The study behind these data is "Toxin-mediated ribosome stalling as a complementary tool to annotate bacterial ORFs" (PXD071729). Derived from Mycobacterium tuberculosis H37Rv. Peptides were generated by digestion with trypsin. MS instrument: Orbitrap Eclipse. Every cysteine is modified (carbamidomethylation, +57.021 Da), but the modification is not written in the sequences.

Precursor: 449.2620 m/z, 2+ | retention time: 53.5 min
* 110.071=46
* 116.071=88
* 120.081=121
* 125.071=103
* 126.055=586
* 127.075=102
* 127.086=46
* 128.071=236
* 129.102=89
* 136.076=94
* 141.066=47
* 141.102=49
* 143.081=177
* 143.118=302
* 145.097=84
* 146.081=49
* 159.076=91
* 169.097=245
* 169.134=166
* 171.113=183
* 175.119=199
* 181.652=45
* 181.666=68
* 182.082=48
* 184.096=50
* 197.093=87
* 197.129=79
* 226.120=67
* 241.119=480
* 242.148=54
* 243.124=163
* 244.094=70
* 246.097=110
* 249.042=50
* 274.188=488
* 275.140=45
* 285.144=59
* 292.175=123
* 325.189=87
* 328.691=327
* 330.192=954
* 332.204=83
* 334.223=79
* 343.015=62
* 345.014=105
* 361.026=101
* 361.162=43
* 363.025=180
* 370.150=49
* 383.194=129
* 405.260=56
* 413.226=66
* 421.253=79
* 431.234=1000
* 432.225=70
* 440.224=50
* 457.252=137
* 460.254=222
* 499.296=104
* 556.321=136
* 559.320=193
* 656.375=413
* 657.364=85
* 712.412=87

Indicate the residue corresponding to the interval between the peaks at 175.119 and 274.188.
Difference 99.069, in line with valine (V) (residue mass 99.068).

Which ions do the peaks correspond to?
143.118 (a_2+), 171.113 (b_2+), 175.119 (y_1+), 242.148 (b_3+), 274.188 (y_2+), 328.691 (y_6++), 383.194 (int(PVAD)), 460.254 (y_4+), 559.320 (y_5+), 656.375 (y_6+)

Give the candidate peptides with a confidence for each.
GLAPVADVR - almost certain, 99%

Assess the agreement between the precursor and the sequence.
Calculation gives m/z 449.2613, hence an error of +1.6 ppm.

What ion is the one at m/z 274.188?
The peak at m/z 274.188 belongs to y_2+, i.e. the last 2 residues (VR), charge 1+.

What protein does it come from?
Urease subunit alpha (ureC, P9WFF1), residues 520 to 528.